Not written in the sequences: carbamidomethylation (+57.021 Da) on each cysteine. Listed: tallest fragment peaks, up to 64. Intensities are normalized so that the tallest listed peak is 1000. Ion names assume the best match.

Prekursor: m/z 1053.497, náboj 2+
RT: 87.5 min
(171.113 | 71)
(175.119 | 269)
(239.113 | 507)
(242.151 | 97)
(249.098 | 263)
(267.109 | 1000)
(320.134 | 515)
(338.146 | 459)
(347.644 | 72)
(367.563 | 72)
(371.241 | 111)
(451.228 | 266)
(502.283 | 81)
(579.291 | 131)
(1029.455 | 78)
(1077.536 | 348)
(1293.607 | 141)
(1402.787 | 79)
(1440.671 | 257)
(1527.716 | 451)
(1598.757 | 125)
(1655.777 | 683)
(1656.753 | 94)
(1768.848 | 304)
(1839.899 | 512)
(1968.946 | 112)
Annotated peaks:
* 175.12 = y1 +R
* 371.24 = y3 +PV
* 502.28 = y4 +M
* 1077.54 = y9
* 1293.61 = y11 +TD
* 1440.67 = y12 +F
* 1527.72 = y13 +S
* 1598.76 = y14 +A
* 1655.78 = y15 +G
* 1768.85 = y16 +L
* 1839.90 = y17 +A
* 1968.95 = y18 +E
* 267.11 = b2 +HE
* 338.15 = b3 +A
* 451.23 = b4 +L
* 579.29 = b6 +GA
* 1029.46 = b10
* 249.10 = b2-H2O
* 320.13 = b3-H2O
* 239.11 = a2
* 171.11 = internal LG
* 242.15 = internal ALG
Likeliest peptide: HEALGASFTDFGGWQMPVR
Reliability: 99%
Also possible: none in contention
Modifications: none
Monoisotopic mass: 2104.9789 Da
Cleavages seen: 12 of 18
Observed mass: 2104.979 Da
Order not fixed by the main ion series: T9-D10, F11-Q15, P17-V18

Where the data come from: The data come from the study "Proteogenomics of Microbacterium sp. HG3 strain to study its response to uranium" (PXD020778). The sample was prepared from Microbacterium sp. Sample conditions: strain: HG3. Digested with trypsin. Source instrument: Q Exactive HF.